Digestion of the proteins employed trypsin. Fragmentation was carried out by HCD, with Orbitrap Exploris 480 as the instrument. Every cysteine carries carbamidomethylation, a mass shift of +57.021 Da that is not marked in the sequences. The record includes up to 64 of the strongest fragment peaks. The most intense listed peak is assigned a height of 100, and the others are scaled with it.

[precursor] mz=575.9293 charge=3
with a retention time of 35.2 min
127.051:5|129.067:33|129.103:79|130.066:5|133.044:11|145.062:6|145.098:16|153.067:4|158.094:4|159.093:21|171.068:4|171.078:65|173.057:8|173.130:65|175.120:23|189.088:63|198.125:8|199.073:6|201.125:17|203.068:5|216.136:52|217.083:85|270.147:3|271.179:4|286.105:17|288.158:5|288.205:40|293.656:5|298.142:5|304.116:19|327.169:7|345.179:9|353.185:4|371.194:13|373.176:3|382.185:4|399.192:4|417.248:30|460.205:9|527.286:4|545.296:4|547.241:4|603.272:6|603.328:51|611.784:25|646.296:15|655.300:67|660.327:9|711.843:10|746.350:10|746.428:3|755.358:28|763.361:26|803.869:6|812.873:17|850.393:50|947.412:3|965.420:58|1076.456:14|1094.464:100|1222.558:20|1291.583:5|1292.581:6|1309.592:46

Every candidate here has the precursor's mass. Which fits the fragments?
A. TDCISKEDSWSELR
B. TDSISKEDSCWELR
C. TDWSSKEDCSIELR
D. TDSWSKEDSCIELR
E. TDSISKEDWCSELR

B.

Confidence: 99%
Ions assigned: 133.044: immonium C(cam); 158.094: y1-NH3; 159.093: immonium W; 173.130: int(SI-CO); 175.120: y1; 189.088: a2; 198.125: int(SK-H2O); 199.073: b2-H2O; 201.125: int(SI); 203.068: int(DS); 216.136: int(SK); 217.083: b2; 270.147: int(SIS-H2O); 271.179: y2-NH3; 286.105: b3-H2O; 288.158: int(SIS); 288.205: y2; 293.656: y4-NH3^2; 304.116: b3; 327.169: int(SKE-H2O); 345.179: int(SKE); 373.176: y5-H2O^2; 382.185: y5^2; 399.192: b4-H2O; 417.248: y3; 460.205: int(SKED); 603.272: y9-NH3^2; 603.328: y4; 611.784: y9^2; 646.296: y10-H2O^2; 655.300: y10^2; 711.843: y11^2; 746.350: y12-H2O^2; 755.358: y12^2; 763.361: y5; 803.869: y13-H2O^2; 812.873: y13^2; 850.393: y6; 947.412: y7-H2O; 965.420: y7; 1076.456: y8-H2O; 1094.464: y8; 1222.558: y9; 1291.583: y10-H2O; 1292.581: y10-H2O 13C; 1309.592: y10